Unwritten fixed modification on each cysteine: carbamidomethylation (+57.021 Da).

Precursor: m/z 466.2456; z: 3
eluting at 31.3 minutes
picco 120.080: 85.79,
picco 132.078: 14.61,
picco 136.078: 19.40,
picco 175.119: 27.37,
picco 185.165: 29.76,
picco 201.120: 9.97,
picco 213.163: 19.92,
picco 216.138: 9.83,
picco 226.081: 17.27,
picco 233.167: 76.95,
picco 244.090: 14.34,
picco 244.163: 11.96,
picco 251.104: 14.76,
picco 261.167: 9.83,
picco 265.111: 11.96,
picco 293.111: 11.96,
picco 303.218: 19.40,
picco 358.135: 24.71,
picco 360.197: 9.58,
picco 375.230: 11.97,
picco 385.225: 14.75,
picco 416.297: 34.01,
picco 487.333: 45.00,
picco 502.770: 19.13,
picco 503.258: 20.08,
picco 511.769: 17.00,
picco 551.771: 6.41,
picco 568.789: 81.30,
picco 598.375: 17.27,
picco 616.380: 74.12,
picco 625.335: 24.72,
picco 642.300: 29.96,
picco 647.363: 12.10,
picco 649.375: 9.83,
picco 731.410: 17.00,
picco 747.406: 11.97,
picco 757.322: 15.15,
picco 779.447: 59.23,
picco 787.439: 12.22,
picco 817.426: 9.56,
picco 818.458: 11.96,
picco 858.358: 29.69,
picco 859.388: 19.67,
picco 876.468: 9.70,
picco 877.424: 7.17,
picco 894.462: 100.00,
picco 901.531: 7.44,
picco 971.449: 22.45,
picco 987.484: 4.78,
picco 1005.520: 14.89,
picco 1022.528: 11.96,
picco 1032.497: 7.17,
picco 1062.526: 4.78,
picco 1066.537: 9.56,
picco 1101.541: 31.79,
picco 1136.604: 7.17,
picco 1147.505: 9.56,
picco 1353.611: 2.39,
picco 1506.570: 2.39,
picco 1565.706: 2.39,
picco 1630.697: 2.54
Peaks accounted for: 175.119 is y1 | 303.218 is y2 | 416.297 is y3 | 487.333 is y4 | 616.380 is y5 | 779.447 is y6 | 894.462 is y7 | 1022.528 is y8 | 511.769 is y8++ | 568.789 is y9++ | 625.335 is y10++ | 503.258 is b4 | 598.375 is y5-H2O | 876.468 is y7-H2O | 877.424 is y7-NH3 | 1005.520 is y8-NH3 | 502.770 is y8-H2O++ | 233.167 is a2 | 293.111 is int(YE) | 358.135 is int(NQD) | 120.080 is imm. F | 136.078 is imm. Y
Putative IDs:
- FLNQDYEALKR: 99%
Chemical formula: C63H97N17O19 | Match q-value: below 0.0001 | Observed mass: 1395.715 Da | Residues whose order the peaks leave open: none

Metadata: Sample source (organism): Cyprinus carpio. Conditions of this sample: material: skin mucus; treatment: Ichthyophthirius multifiliis exposure by cohabitation; time: 1 day post-exposure; group: exposed 1 day. For digestion, trypsin was used. The spectra were recorded on TripleTOF 5600.